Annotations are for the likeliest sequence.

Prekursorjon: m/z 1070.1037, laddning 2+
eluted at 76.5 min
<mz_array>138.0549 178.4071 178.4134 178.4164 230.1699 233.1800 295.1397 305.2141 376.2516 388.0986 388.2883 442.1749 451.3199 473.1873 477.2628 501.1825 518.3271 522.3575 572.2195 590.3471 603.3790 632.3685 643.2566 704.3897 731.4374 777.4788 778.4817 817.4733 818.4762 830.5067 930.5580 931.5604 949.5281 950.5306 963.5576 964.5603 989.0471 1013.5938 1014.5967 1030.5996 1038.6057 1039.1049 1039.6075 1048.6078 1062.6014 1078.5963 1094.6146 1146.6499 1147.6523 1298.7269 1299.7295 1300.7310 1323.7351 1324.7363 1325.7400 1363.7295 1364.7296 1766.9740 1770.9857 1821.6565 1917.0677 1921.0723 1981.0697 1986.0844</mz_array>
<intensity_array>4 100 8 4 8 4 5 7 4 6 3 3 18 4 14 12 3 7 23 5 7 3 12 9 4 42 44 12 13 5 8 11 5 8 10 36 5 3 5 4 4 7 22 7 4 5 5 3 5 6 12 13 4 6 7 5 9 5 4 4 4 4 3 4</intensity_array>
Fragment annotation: 451.3199 [y1 +K[TMTpro]] | 522.3575 [y2 +A] | 777.4788 [y5 +PGT] | 949.5281 [y7 +GD] | 1062.6014 [y8 +L] | 477.2628 [b2 +[TMTpro]-GD] | 590.3471 [b3 +I] | 704.3897 [b4 +N] | 817.4733 [b5 +L] | 930.5580 [b6 +L] | 1013.5938 [b7-CH4SO] | 1298.7269 [b10-CH4SO] | 305.2141 [whole tag]
First choice: [TMTpro]-GDINLLM[Oxidation]LGDPGTAK[TMTpro]
Chance of being right: 0.99
Modifications: a TMTpro tag on the N-terminus, oxidation on M7 and a TMTpro tag on K15; Theoretical neutral mass: 2138.1902 Da; Precursor error: +1.2 ppm; Backbone bonds with an ion: 10 of 14; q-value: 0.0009; Source protein: DNA replication licensing factor MCM5 (MCM5, P33992); Protein's organism: Homo sapiens; Observed mass: 2138.193 Da; Residues whose order the peaks leave open: G1-D2, G9-D10, P11-T13

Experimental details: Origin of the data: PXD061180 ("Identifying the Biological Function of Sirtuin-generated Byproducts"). The sample derives from Homo sapiens. Sample conditions: strain: HCT116; material: cell lysate; extract: soluble fraction after 48-58 °C heat gradient; multiplexed treatments: water control, O-acetyl-ADP-ribose, ADP-ribose, nicotinamide, NAD, AMP (1 mM each). Peptides were generated by digestion with trypsin. Acquisition details: instrument Orbitrap Fusion Lumos, fragmentation HCD.